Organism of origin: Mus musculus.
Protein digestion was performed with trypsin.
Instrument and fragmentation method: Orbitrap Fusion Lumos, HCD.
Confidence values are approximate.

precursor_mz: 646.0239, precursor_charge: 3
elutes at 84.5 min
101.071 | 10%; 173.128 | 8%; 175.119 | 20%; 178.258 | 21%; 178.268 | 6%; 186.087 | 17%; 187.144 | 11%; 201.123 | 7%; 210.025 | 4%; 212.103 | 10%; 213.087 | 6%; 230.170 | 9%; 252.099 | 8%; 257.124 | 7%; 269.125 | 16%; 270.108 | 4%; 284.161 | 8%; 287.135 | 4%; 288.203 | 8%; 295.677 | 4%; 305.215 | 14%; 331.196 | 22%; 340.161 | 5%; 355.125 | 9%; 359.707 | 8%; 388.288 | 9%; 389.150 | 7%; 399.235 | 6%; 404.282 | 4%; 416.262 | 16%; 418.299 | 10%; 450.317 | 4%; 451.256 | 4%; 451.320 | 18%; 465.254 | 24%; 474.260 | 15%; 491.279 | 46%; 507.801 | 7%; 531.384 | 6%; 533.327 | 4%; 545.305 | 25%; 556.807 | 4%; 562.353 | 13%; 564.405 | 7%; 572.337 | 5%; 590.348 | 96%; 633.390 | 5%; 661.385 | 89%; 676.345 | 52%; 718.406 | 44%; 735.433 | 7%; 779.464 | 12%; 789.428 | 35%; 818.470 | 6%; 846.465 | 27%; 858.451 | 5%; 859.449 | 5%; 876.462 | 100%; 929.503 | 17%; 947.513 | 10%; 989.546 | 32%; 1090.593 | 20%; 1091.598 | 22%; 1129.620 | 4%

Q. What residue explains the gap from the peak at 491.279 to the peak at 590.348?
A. A gap of 99.069 fits valine (V), residue mass 99.068.

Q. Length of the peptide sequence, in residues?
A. Residue count: 15.

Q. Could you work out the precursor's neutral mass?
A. Neutral mass: 1935.050 Da; formula: (m/z − 1.00728) × 3.

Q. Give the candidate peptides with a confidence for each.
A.
- (tmtpro)-GEVAGQTLSLMEQLR, 0.99

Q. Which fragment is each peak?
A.
* 175.119 = y1
* 288.203 = y2
* 416.262 = y3
* 545.305 = y4
* 676.345 = y5
* 789.428 = y6
* 876.462 = y7
* 989.546 = y8
* 1090.593 = y9
* 491.279 = b2
* 590.348 = b3
* 661.385 = b4
* 718.406 = b5
* 846.465 = b6
* 947.513 = b7
* 399.235 = y3-NH3
* 858.451 = y7-H2O
* 572.337 = b3-H2O
* 929.503 = b7-H2O
* 1129.620 = b9-H2O
* 562.353 = a3
* 633.390 = a4
* 818.470 = a6
* 173.128 = int. LS-CO
* 186.087 = int. GQ
* 201.123 = int. LS
* 257.124 = int. AGQ
* 269.125 = int. GQT-H2O
* 287.135 = int. GQT
* 389.150 = int. MEQ
* 101.071 = Imm-Q
* 305.215 = tag ion
* 859.449 = y7-H2O isotope
* 1091.598 = y9 isotope

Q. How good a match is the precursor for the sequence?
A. Calculated m/z: 646.0213; error: +4.1 ppm.

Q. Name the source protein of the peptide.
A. Glutamine--tRNA ligase (Qars1, Q8BML9), residues 211 to 225.

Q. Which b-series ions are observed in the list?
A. b2, b3, b4, b5, b6 and b7.